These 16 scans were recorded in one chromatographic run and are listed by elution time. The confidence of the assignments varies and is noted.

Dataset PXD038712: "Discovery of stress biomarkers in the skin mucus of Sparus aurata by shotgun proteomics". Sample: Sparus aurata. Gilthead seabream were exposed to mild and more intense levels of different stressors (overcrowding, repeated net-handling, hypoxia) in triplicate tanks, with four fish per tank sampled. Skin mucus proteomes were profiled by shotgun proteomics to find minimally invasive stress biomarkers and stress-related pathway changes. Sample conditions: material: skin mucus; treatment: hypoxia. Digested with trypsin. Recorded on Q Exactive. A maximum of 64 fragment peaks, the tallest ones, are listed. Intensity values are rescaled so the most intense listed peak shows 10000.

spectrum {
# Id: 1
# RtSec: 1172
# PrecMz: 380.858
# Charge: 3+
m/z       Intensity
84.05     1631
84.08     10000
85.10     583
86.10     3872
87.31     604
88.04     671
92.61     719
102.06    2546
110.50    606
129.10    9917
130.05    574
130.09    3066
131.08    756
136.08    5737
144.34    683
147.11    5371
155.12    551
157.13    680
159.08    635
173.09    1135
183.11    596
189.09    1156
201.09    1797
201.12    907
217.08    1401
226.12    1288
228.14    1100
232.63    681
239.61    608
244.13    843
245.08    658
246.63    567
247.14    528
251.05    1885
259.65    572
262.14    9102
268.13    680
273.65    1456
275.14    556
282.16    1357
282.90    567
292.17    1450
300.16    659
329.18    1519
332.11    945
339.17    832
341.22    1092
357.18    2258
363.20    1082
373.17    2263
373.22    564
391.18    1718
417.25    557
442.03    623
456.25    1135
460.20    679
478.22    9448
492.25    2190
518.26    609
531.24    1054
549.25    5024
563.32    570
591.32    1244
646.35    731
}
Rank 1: YKAEVASEDK picked at isotope +1 (0.99)
Cleavages seen: 8 of 9 | Organism: Sparus aurata
Interpreted peaks:
84.05,Imm-E-H2O
84.08,Imm-K-NH3
88.04,Imm-D
102.06,Imm-E
129.10,y1-H2O
130.09,y1-NH3
131.08,internal AS-CO
136.08,Imm-Y
147.11,y1
159.08,internal AS
173.09,internal AE-CO
189.09,internal SE-CO
201.09,internal AE
217.08,internal SE
239.61,y4^2+
244.13,y2-H2O
245.08,internal ED
246.63,b4^2+
262.14,y2
275.14,b2-NH3
292.17,b2
300.16,internal AEV
329.18,internal KAE
332.11,internal SED
363.20,b3
373.17,y3-H2O
391.18,y3
460.20,y4-H2O
478.22,y4
492.25,b4
531.24,y5-H2O
549.25,y5
563.32,a5
591.32,b5

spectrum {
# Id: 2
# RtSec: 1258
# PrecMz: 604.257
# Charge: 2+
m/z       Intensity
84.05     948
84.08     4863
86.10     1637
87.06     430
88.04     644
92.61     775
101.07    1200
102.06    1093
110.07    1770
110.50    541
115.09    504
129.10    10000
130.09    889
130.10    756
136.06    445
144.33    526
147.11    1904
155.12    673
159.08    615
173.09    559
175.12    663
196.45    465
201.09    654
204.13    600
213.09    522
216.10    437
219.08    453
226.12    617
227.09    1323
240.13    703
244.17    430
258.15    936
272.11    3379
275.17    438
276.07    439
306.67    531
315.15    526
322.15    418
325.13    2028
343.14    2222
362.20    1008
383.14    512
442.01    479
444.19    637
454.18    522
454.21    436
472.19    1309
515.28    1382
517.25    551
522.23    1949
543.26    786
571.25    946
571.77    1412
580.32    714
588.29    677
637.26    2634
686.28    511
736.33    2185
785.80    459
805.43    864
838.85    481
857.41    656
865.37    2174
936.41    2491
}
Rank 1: C[Pyro-carbamidomethyl]KAEVDC[Carbamidomethyl]SQK (0.75); else something unlisted (0.25)
Interpreted peaks:
84.05,Imm-E-H2O
84.08,Imm-K-NH3
88.04,Imm-D
101.07,Imm-Q
102.06,Imm-E
129.10,y1-H2O
130.09,y1-NH3
147.11,y1
258.15,y2-NH3
272.11,b2
275.17,y2
315.15,a3
325.13,b3-H2O
343.14,b3
362.20,y3
444.19,a4
454.18,b4-H2O
472.19,b4
522.23,y4
543.26,a5
571.25,b5
637.26,y5
686.28,b6
736.33,y6
865.37,y7
936.41,y8

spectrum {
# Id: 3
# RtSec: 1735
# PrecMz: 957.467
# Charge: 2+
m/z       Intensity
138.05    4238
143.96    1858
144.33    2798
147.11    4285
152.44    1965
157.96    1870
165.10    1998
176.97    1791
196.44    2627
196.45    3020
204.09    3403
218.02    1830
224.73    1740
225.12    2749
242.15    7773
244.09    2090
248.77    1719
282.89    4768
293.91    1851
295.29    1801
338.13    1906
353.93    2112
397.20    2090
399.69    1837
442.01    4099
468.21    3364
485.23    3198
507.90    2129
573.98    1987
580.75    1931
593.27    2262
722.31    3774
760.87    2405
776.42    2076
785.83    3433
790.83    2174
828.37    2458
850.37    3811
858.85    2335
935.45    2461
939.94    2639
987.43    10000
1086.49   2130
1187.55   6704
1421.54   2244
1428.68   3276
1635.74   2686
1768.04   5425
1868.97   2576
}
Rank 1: LQQDLQTVHQENNSMK picked at isotope +1 (0.99)
Cleavages seen: 10 of 15 | Organism: Sparus aurata
Interpreted peaks:
147.11,y1
225.12,b2-NH3
242.15,b2
468.21,b4-NH3
485.23,b4
593.27,y5
722.31,y6
850.37,y7
987.43,y8
1086.49,y9
1187.55,y10
1428.68,y12
1635.74,b14

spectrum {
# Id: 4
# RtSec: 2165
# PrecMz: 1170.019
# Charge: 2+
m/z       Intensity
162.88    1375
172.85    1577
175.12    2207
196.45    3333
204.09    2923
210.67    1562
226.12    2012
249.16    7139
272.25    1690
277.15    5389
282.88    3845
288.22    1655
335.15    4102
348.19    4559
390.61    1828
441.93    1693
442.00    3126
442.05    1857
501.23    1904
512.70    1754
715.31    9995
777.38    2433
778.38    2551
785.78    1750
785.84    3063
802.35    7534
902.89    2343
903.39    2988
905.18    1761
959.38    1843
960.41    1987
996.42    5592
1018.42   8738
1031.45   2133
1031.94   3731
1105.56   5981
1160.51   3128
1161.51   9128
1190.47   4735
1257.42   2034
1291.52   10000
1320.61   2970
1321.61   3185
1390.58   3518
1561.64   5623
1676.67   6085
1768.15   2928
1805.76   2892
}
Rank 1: YIAADKDGNVTGDSESPGPEC[Carbamidomethyl]R picked at isotope +1 (0.99)
Cleavages seen: 14 of 21 | Organism: Sparus aurata
Interpreted peaks:
175.12,y1
249.16,a2
277.15,b2
335.15,y2
348.19,b3
715.31,y6
777.38,b7
778.38,b7 iso1
802.35,y7
902.89,y17^2+
903.39,y17^2+ iso1
960.41,y18^2+
1018.42,y9
1031.45,y20^2+
1160.51,precursor-H2O^2+
1190.47,y11
1291.52,y12
1320.61,b13
1321.61,b13 iso1
1390.58,y13
1561.64,y15
1676.67,y16

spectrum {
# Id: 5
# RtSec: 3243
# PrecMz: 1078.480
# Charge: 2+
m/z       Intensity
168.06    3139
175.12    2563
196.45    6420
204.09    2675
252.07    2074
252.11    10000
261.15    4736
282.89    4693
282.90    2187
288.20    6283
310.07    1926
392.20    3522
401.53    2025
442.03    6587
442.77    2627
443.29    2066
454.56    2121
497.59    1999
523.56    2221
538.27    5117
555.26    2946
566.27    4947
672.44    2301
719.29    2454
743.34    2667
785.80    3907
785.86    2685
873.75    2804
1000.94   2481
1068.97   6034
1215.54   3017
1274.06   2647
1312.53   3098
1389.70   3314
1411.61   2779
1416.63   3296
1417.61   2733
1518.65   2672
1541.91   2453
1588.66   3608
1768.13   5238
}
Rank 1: HNNTVGDTTNEEVTSYMNK picked at isotope +2 (0.90)
Cleavages seen: 8 of 18 | Organism: Sparus aurata
Interpreted peaks:
252.11,b2
261.15,y2
392.20,y3
538.27,a5
555.26,y4
566.27,b5
743.34,y6
1068.97,precursor-NH3^2+
1312.53,b12
1411.61,b13
1416.63,y12
1588.66,y14

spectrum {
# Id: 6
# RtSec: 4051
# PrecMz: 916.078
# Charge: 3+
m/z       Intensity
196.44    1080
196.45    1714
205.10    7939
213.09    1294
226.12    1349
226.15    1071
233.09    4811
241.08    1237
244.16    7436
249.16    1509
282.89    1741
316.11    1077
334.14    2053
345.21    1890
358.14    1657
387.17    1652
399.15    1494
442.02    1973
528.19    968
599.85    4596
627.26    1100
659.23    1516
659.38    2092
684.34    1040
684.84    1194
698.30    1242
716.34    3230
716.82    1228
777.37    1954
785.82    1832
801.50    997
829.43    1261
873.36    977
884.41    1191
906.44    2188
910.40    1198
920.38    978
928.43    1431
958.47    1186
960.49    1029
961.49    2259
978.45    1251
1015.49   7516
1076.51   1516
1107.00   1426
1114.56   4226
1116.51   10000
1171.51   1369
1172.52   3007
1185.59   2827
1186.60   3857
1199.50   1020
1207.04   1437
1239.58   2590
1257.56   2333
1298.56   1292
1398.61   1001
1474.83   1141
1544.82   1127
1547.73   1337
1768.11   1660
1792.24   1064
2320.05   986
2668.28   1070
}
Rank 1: TMTAEEQTSEGQHSIPMEGEDITPK (0.90)
Cleavages seen: 9 of 24 | Organism: Sparus aurata
Interpreted peaks:
205.10,a2
226.15,y2-H2O
233.09,b2
244.16,y2
316.11,internal EGE
334.14,b3
345.21,y3
358.14,internal PME
387.17,b4-H2O
659.23,internal PMEGED
884.41,y16^2+
910.40,precursor-NH3^3+
978.45,y18^2+
1107.00,y20^2+
1116.51,y10
1171.51,y21^2+
1207.04,y22^2+
1257.56,y23^2+

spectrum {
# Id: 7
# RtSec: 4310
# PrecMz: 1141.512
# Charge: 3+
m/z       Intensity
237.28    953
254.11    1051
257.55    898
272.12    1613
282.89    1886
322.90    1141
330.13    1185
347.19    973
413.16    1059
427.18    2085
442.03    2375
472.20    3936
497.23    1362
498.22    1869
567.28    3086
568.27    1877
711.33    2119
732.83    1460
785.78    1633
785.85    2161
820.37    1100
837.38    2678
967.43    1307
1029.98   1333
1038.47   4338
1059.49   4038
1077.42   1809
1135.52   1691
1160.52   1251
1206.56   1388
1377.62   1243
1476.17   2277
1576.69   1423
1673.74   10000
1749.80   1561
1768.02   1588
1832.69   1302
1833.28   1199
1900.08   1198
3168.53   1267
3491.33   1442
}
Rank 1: AAEEAPPTEAAPAEEAAAAPAEDTTPAASEGEAKAE picked at isotope +1 (0.90)
Cleavages seen: 12 of 35 | Organism: Sparus aurata
Interpreted peaks:
254.11,b3-H2O
272.12,b3
330.13,internal AEE
347.19,y3
413.16,internal PAED
427.18,internal EEAP
472.20,b5
498.22,internal PAEEA
567.28,internal PPTEAA
820.37,y8
837.38,y17^2+
967.43,b10
1038.47,b11
1059.49,y11
1135.52,b12
1160.52,y12
1206.56,b13
1576.69,y16
1673.74,y17

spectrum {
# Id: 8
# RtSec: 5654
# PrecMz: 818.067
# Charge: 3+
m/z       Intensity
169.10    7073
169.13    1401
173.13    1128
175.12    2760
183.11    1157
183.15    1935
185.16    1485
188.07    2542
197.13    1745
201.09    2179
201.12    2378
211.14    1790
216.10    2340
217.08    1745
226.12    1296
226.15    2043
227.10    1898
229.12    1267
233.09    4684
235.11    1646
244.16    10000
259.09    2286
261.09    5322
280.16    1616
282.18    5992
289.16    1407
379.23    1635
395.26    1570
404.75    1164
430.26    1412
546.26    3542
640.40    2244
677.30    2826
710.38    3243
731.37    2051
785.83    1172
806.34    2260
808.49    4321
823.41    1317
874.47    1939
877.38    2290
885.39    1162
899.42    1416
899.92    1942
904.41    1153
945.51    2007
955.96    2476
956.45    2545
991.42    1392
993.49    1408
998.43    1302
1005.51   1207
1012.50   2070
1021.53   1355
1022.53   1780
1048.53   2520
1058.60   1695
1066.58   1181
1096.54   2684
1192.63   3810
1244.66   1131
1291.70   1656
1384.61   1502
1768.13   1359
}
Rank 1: AALAIRYDALGEDTNAEMGAENR picked at isotope +1 (0.90)
Cleavages seen: 11 of 22 | Organism: Sparus aurata
Interpreted peaks:
175.12,y1
289.16,y2
546.26,y5
677.30,y6
806.34,y7
823.41,b16^2+
874.47,b8
877.38,y8
945.51,b9
991.42,y9
1058.60,b10
1244.66,b12
Likely interfering peptide: MEPALIEDDEDKEEPAPLSVPK [z=3] - y2 244.16, b2 261.09, y4 430.26, y6 640.40, y8 808.49, b8 899.42, y10 1066.58

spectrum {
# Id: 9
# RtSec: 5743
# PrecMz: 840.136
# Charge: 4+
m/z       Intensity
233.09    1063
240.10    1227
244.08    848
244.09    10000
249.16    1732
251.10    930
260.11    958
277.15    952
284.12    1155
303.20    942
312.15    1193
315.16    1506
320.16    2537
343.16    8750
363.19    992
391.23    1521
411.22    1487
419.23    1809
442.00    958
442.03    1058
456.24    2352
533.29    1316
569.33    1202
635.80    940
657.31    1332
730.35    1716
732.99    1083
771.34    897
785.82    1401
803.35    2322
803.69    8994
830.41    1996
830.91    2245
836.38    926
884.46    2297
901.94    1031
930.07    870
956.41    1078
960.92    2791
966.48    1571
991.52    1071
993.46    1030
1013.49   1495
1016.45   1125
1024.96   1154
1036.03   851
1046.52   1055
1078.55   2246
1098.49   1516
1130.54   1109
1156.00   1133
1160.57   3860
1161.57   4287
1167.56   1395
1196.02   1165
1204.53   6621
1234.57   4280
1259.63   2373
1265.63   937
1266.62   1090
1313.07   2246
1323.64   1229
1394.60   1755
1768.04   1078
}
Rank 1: NEVILYSEPDFQGEC[Carbamidomethyl]HYIDRNQDAVSEK picked at isotope +2 (0.90)
Cleavages seen: 12 of 27 | Organism: Sparus aurata
Interpreted peaks:
233.09,internal YS-H2O
244.09,b2
249.16,internal LY-CO
251.10,internal YS
277.15,internal LY
315.16,a3
343.16,b3
363.19,y3
456.24,b4
533.29,y5
569.33,b5
803.35,y20^3+
803.69,y20^3+ iso1
960.92,y16^2+
1016.45,y17-NH3^2+
1024.96,y17^2+
1046.52,y9
1098.49,y18^2+
1156.00,y19^2+
1196.02,y20-NH3^2+
1204.53,y20^2+

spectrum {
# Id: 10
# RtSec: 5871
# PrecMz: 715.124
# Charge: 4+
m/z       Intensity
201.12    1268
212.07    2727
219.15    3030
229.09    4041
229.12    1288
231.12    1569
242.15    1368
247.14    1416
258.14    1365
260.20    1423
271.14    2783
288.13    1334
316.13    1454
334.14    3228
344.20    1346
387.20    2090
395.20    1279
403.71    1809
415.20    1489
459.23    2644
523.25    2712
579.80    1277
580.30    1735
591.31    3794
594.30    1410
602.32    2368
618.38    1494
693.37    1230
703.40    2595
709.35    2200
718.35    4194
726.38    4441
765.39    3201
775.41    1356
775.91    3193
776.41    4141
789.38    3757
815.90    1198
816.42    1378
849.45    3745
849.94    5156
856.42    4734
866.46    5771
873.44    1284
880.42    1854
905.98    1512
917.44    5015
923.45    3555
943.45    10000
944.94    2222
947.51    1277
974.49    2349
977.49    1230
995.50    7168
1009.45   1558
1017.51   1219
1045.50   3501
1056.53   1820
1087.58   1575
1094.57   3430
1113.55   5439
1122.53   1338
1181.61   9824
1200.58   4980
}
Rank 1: VSRYPDAQQLFVGNVPHDVDKTELK picked at isotope +2 (0.90)
Cleavages seen: 11 of 24 | Organism: Sparus aurata
Interpreted peaks:
260.20,y2
271.14,internal VGN
395.20,b7^2+
459.23,b8^2+
523.25,b9^2+
579.80,b10^2+
591.31,y10^2+
618.38,y5
718.35,b6
726.38,y13^2+
775.91,y14^2+
776.41,y14^2+ iso1
789.38,b7
849.45,y15^2+
849.94,y15^2+ iso1
905.98,y16^2+
917.44,b8
947.51,y8
1017.51,a9
1045.50,b9
1181.61,y10

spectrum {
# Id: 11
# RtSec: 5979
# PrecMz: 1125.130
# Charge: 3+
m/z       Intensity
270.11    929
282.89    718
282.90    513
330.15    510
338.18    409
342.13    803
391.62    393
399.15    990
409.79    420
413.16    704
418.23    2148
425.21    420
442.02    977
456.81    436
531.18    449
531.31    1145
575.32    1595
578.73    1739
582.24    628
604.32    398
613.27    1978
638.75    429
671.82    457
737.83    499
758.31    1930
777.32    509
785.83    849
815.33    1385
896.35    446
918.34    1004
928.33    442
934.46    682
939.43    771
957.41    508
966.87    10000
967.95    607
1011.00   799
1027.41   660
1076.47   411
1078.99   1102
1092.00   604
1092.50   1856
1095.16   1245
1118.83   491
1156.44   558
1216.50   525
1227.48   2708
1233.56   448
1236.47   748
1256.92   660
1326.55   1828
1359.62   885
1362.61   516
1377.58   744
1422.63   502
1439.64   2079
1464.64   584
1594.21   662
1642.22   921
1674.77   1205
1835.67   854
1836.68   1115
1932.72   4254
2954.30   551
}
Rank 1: VPTC[Carbamidomethyl]GDGAGPDEAVIPPEEEDC[Carbamidomethyl]YQGDGMSYR picked at isotope +2 (0.90)
Cleavages seen: 12 of 30 | Organism: Sparus aurata
Interpreted peaks:
270.11,internal GPD
338.18,y2
342.13,internal PDE
399.15,internal GPDE
413.16,internal PDEA
425.21,y3
531.18,internal PTC[Carbamidomethyl]GD
582.24,internal PPEEE
613.27,y5
758.31,b8
815.33,b9
896.35,y8-NH3
918.34,y15^2+
966.87,y16^2+
1027.41,b11
1156.44,b12
1227.48,b13
1236.47,y10
1326.55,b14
1439.64,b15
1835.67,y15
1836.68,y15 iso1
1932.72,y16

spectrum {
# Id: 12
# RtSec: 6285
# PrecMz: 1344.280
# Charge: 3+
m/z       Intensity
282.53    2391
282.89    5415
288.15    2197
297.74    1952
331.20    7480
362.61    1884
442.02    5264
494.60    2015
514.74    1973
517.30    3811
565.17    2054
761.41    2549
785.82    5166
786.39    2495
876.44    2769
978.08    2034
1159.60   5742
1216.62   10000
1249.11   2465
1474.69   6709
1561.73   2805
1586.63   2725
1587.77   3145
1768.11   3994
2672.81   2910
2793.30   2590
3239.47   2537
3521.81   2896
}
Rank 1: MSLSSSTSETTVTTKEEEDNN[Deamidated]GNLEEGPSVDMLSVSPK (0.25); else MSLSSSTSETTVTTKEEEDNNGNLEEGPSVDMLSVSPK picked at isotope +1 (0.25); else MSLSSSTSETTVTTKEEEDN[Deamidated]NGNLEEGPSVDMLSVSPK (0.05); else something unlisted (0.45)
Interpreted peaks (top candidate):
288.15,internal SLS
331.20,y3
517.30,y5
761.41,y7
876.44,y8
1159.60,y11
1216.62,y12
1474.69,y14
1587.77,y15

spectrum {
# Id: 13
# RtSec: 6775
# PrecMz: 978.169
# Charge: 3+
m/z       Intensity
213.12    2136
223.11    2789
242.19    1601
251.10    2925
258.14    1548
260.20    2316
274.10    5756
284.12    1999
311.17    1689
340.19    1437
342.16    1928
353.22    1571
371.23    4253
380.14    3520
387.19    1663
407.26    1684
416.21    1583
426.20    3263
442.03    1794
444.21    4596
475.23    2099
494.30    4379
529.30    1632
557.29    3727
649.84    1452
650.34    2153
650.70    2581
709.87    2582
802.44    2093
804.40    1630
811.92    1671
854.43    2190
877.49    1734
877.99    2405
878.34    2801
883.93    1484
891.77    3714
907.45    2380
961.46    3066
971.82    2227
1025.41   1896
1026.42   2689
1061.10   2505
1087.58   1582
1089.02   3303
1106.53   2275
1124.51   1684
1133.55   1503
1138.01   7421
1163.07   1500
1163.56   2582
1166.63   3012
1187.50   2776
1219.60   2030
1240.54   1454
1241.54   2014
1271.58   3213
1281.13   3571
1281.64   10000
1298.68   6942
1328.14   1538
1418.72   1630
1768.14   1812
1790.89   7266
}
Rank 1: KIEPELKDDSAVTSHDSSTNGLISFLK picked at isotope +1 (0.90)
Cleavages seen: 9 of 26 | Organism: Sparus aurata
Interpreted peaks:
242.19,b2
258.14,internal SAV
260.20,y2
274.10,internal DSA
340.19,internal IEP
353.22,b3-H2O
371.23,b3
407.26,y3
494.30,y4
709.87,y13^2+
854.43,y24^3+
961.46,b18-H2O^2+
1106.53,b21^2+
1163.07,b22^2+
1166.63,y11
1219.60,b23^2+
1281.13,y24^2+
1281.64,y24^2+ iso1
1328.14,b25-NH3^2+
1418.72,y13

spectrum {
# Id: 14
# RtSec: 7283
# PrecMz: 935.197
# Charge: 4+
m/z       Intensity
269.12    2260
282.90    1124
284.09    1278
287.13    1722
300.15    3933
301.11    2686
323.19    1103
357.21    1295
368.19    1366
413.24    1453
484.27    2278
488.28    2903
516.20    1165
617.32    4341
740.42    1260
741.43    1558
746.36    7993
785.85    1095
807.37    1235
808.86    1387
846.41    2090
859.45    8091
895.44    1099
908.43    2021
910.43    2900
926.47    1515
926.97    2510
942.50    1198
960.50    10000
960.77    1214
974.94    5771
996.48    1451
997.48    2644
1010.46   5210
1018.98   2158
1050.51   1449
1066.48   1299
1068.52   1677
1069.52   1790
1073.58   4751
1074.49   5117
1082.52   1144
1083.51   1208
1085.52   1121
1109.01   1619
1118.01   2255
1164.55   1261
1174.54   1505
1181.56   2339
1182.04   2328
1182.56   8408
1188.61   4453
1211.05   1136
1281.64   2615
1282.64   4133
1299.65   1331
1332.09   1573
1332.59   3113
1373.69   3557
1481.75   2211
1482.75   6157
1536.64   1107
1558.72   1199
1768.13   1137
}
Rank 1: AVELAKQEFEERMEEEAQSQGQDLTLEENQVK picked at isotope +2 (0.98)
Cleavages seen: 18 of 31 | Organism: Sparus aurata
Interpreted peaks:
269.12,internal AQS-H2O
287.13,internal AQS
300.15,b3
301.11,internal GQD
357.21,y3-NH3
413.24,b4
484.27,b5
488.28,y4
617.32,y5
740.42,b7
741.43,b7 iso1
746.36,y6
807.37,b21^3+
859.45,y7
910.43,b15^2+
942.50,y8-H2O
960.50,y8
974.94,b16^2+
1010.46,b17^2+
1073.58,y9
1074.49,b18^2+
1083.51,b28^3+
1109.01,b19-H2O^2+
1118.01,b19^2+
1182.04,b20^2+
1188.61,y10
1299.65,y11-NH3
1332.09,b23^2+
1332.59,b23^2+ iso1
1373.69,y12

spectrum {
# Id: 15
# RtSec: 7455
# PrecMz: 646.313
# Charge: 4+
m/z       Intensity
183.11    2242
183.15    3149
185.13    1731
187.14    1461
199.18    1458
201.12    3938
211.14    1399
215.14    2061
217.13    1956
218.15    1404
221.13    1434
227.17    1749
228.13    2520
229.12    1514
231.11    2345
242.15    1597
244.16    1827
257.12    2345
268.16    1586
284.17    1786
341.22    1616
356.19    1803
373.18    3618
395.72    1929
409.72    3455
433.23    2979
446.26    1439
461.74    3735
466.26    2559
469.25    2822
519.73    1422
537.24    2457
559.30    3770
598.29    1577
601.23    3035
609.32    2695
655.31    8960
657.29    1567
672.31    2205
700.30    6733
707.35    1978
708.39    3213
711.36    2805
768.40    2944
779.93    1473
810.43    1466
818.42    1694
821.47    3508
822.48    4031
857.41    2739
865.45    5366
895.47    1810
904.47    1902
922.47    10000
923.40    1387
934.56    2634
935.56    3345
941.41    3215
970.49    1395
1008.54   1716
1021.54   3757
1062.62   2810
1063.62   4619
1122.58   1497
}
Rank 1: YN[Deamidated]GQHVPGSPFQFTVGPLGEGGAHK (0.95)
Cleavages seen: 14 of 24 | Organism: Sparus aurata
Interpreted peaks:
268.16,internal GPL
284.17,y2
373.18,internal PFQ
433.23,y9^2+
461.74,y10^2+
469.25,y5
519.73,b10^2+
598.29,y6
601.23,b5
655.31,y7
657.29,b12^2+
672.31,a6
700.30,b6
768.40,y8
865.45,y9
922.47,y10
923.40,b9-H2O
941.41,b9
1021.54,y11
1122.58,y12

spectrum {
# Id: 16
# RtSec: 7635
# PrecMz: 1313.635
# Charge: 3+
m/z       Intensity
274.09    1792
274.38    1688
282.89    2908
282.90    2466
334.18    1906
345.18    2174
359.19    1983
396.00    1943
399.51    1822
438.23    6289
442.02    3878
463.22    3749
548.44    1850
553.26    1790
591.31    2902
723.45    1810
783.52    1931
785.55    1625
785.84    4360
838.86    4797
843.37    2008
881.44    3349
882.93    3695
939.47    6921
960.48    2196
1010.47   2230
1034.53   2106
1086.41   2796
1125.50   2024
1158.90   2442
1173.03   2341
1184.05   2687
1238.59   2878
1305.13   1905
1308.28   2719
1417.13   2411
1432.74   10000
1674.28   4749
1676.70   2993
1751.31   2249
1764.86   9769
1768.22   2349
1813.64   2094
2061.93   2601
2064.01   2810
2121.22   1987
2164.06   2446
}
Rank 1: VFSEKPANSEELDDDVVADLPAETKLDESQIDSGFK picked at isotope +1 (0.90)
Cleavages seen: 14 of 35
Interpreted peaks:
334.18,b3
345.18,internal SEK
359.19,internal ETK
438.23,y4
463.22,b4
553.26,y5
591.31,b5
838.86,b15^2+
881.44,y8
882.93,y16^2+
939.47,y17^2+
960.48,b9
1010.47,y9
1125.50,y10
1238.59,y11
1674.28,y31^2+
1764.86,y16
2064.01,y19